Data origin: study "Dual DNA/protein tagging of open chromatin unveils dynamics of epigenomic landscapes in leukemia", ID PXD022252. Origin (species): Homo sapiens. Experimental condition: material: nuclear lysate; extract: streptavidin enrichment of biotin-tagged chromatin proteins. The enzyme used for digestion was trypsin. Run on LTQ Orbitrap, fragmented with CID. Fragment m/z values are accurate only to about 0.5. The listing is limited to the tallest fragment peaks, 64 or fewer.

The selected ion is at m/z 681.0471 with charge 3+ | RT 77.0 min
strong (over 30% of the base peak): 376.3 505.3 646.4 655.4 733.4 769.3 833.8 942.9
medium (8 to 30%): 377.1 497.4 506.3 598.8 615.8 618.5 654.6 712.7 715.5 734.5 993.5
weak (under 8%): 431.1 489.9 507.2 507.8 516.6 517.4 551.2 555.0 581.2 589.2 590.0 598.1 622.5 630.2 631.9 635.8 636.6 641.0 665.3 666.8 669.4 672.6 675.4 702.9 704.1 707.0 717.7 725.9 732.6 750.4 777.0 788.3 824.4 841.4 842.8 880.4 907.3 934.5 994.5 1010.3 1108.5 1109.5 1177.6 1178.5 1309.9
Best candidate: [+229.1629]-LNLM[+15.9949]YIDSIDLEK[+229.1629]
Probability: 0.99
Chemical formula: C86[13C]8H155N17[15N]2O28S
Calculated monoisotopic mass: 2040.1219 Da
Explained intensity: 55%
Cleavages seen: 8 of 12
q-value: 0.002
Precursor neutral mass: 2040.119 Da
Residues the ladder does not order: L1-Y5
Annotated peaks:
b11++ 769.3
b12++ 833.8
y2 505.3
y1 376.3
y4 733.4
b10++ 712.7
b9++ or y9-NH3++ 654.6
y2 isotope 506.3
y4 isotope 734.5
y3 618.5
y1 isotope 377.1
y4-H2O 715.5
b8++ 598.8
b6++ 497.4
b6 993.5
b5 880.4
b6 isotope 994.5
b7 1108.5
b8-H2O 1177.6
b7 isotope 1109.5